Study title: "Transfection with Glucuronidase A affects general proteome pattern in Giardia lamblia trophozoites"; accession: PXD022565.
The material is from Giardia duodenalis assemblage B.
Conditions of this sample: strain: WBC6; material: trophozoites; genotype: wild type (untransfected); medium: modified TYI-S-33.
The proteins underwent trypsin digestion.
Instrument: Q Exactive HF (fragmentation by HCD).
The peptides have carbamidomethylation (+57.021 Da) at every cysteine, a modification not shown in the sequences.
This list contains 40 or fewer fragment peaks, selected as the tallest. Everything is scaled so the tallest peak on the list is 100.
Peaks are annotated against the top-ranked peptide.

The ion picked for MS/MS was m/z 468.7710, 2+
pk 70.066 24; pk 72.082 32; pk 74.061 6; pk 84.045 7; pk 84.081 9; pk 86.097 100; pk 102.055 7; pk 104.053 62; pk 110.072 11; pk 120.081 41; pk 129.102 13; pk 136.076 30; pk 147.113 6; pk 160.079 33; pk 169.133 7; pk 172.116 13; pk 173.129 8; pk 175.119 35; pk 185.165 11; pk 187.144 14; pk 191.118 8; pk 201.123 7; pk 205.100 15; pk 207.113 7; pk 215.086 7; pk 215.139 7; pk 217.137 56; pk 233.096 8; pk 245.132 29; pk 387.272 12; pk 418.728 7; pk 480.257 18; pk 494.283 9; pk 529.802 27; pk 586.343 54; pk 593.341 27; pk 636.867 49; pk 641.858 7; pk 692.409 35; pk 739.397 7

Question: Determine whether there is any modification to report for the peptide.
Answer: No reportable modification.

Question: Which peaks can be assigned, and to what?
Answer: immonium V (72.082); immonium L/I (86.097); immonium M (104.053); immonium F (120.081); internal IS-CO (173.129); y1 (175.119); internal IS (201.123); a2 (217.137); b2 (245.132); y4 (480.257); y5 (593.341); y6 (692.409)

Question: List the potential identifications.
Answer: MLVISFAR
How sure: 0.99
Alternatives: none

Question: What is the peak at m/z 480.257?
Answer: The ion at m/z 480.257 is y4, corresponding to the last 4 residues (SFAR), charge 1+.

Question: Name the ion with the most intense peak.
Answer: Assignment for m/z 86.097: immonium L/I, i.e. the immonium ion of leucine or isoleucine.

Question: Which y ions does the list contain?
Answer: y1, y4, y5 and y6.

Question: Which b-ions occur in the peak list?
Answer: b2.